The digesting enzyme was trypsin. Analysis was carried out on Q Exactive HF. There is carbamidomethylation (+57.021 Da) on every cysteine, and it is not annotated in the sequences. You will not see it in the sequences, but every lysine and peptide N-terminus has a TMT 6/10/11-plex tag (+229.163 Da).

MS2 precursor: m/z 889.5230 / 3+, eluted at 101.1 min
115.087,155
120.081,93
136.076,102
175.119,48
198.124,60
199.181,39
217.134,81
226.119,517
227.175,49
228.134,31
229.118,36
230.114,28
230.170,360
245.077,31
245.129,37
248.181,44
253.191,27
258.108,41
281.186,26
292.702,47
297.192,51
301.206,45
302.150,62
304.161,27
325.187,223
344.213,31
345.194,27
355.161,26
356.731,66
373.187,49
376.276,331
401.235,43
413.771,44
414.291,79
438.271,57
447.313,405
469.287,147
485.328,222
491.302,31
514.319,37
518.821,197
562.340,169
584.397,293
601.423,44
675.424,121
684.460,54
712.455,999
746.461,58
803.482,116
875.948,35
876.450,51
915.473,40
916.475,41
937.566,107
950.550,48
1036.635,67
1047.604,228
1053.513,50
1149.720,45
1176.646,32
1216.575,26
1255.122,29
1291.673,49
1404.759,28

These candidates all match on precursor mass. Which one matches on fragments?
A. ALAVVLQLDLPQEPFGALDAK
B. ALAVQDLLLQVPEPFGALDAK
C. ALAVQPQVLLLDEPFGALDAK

Answer: C

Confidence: confident, 99%
Annotation: 712.455 b5; 226.119 internal-QP; 447.313 y2; 230.170 tag ion; 376.276 y1; 584.397 b4; 1047.604 y8; 325.187 internal-VQP; 485.328 b3; 562.340 y3; 675.424 y4; 803.482 y6; 937.566 b7; 120.081 imm. F; 217.134 internal-PF-CO; 414.291 b2; 1036.635 b8; 302.150 internal-PFG; 198.124 internal-QP-CO; 746.461 y5; 438.271 internal-PQVL; 684.460 a5; 373.187 internal-PFGA; 1291.673 y10; 227.175 internal-LL; 950.550 y7; 301.206 b1; 1149.720 b9; 199.181 internal-LL-CO; 245.129 internal-PF; 229.118 internal-LD; 1176.646 y9; 245.077 internal-DE; 228.134 internal-VQ; 1404.759 y11